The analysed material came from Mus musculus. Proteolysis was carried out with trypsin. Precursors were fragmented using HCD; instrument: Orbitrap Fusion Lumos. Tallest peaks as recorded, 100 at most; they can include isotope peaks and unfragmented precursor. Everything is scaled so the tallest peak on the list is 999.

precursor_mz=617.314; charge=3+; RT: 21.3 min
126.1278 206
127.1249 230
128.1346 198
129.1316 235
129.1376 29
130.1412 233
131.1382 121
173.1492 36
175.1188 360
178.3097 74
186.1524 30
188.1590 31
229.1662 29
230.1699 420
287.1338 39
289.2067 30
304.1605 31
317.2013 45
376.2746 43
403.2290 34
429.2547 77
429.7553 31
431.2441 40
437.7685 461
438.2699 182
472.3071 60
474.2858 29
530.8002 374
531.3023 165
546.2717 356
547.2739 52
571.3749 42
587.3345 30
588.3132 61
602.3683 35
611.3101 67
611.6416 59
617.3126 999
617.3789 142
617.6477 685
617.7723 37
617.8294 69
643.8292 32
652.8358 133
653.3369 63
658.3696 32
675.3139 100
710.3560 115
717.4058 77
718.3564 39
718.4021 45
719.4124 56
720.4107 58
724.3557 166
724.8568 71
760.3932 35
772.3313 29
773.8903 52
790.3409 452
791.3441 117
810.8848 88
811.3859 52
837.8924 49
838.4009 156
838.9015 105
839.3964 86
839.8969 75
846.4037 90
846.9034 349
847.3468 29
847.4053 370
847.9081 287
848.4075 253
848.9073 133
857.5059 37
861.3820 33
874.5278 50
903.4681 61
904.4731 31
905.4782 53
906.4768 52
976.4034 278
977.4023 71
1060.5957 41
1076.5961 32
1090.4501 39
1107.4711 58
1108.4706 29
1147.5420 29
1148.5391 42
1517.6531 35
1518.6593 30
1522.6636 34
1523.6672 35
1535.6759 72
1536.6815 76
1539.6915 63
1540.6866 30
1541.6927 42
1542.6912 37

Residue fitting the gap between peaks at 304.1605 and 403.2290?
The separation is 99.0685, consistent with valine (V) at residue mass 99.0684.

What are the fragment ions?
ion	m/z
prec^3+	617.3126
prec^3+ M+1	617.6477
y5^2+	437.7685
b5	790.3409
cleaved tag	230.1699
y7^2+	530.8002
y1	175.1188
b3	546.2717
b7	976.4034
reporter	129.1316
reporter	130.1412
reporter	127.1249
reporter	126.1278
reporter	128.1346
y5^2+ M+1	438.2699
b9^2+	724.3557
y7^2+ M+1	531.3023
y9^2+	652.8358
reporter	131.1382
b5 M+1	791.3441
b4	675.3139
y5-NH3^2+	429.2547
b9^2+ M+1	724.8568
b7 M+1	977.4023
prec-H2O^3+	611.3101
y9^2+ M+1	653.3369
y8^2+	588.3132
internal-NK(tmt)	472.3071
prec-H2O^3+ M+1	611.6416
b10^2+	773.8903
b3 M+1	547.2739
y5	874.5278
b1	317.2013
internal-NK(tmt)V	571.3749
y7	1060.5957
b2	431.2441
b8	1090.4501
y2-NH3	287.1338
y5-NH3	857.5059
y3	403.2290
b6	861.3820
y9-H2O^2+	643.8292
internal-ADNK(tmt)	658.3696
y2	304.1605
y5-NH3^2+ M+1	429.7553
internal-DNK(tmt)	587.3345
a1	289.2067
reporter	129.1376
b5-H2O	772.3313

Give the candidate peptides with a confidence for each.
(tmt)-SNDEDADNK(tmt)VER 99%

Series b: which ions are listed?
b1, b2, b3, b4, b5, b6, b7, b8, b9 and b10.

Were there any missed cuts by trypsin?
Cleavage was missed after K9, for a total of 1.

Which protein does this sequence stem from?
Serine--tRNA ligase, cytoplasmic (Sars1, P26638), residues 146 to 157.

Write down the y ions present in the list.
y1, y2, y3, y5, y7, y8 and y9.